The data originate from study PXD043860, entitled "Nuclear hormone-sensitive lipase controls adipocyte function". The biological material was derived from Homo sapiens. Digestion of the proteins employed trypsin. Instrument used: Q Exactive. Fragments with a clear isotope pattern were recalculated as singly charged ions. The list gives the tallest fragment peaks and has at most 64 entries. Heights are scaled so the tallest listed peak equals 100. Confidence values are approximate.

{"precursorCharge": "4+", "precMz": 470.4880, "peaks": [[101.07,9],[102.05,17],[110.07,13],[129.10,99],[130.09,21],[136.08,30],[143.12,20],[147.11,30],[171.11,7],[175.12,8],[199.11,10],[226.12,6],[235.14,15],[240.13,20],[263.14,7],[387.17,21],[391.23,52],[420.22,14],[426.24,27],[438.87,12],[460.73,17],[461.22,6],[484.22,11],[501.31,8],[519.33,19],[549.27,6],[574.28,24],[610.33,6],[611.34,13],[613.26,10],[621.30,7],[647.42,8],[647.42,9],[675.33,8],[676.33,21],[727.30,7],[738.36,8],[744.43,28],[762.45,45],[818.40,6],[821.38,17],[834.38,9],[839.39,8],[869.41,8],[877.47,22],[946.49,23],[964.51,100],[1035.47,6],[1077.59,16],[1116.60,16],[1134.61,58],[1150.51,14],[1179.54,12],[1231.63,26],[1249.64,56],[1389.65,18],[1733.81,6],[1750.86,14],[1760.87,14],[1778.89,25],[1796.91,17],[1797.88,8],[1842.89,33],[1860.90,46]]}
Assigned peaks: 147.11 = y1 +K | 391.23 = y3 +PF | 519.33 = y4 +K | 647.42 = y5 +K | 762.45 = y6 +D | 877.47 = y7 +D | 964.51 = y8 +S | 1077.59 = y9 +L | 1134.61 = y10 +G | 1249.64 = y11 +D | 738.36 = y13++ +PE | 1750.86 = y15 +KM[Oxidation] | 129.10 = y1-H2O | 130.09 = y1-NH3 | 501.31 = y4-H2O | 744.43 = y6-H2O | 946.49 = y8-H2O | 1116.60 = y10-H2O | 1231.63 = y11-H2O | 240.13 = b2-NH3 | 387.17 = b3-NH3 | 484.22 = b4-NH3 | 613.26 = b5-NH3 | 727.30 = b6-H2O | 101.07 = a1 | 143.12 = int. GL-CO | 171.11 = int. GL | 102.05 = immonium E
Candidate peptides:
1. QKM[Oxidation]PEDGLSDDKKPFK: 99%
Mods: oxidation on M3 | Molecular formula: C81H131N21O28S | Bonds covered: 12 of 15 | Observed mass: 1877.923 Da | Stretches of unproven order: K2-M3, P4-E5, P14-F15